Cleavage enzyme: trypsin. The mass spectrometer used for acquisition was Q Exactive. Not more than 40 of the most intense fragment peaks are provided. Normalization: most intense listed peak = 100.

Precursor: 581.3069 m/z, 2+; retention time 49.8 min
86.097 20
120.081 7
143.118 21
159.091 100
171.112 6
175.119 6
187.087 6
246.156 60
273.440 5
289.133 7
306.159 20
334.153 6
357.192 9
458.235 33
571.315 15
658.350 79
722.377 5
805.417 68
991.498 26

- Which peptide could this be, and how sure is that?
  VAWFSLPDAR - 99%

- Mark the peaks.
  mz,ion
175.119,y_1
246.156,y_2
458.235,y_4
571.315,y_5
658.350,y_6
805.417,y_7
991.498,y_8
171.112,b_2
357.192,b_3
143.118,a_2
306.159,internal WF-CO
334.153,internal WF
86.097,imm(L/I)
120.081,imm(F)
159.091,imm(W)

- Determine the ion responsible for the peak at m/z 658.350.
  m/z 658.350 = y_6; the last 6 residues (SLPDAR), charge 1+.

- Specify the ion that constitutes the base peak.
  Peak at m/z 159.091, assigned imm(W): the immonium ion of tryptophan.

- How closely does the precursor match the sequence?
  theoretical_mz=581.3062; error=+1.2 ppm.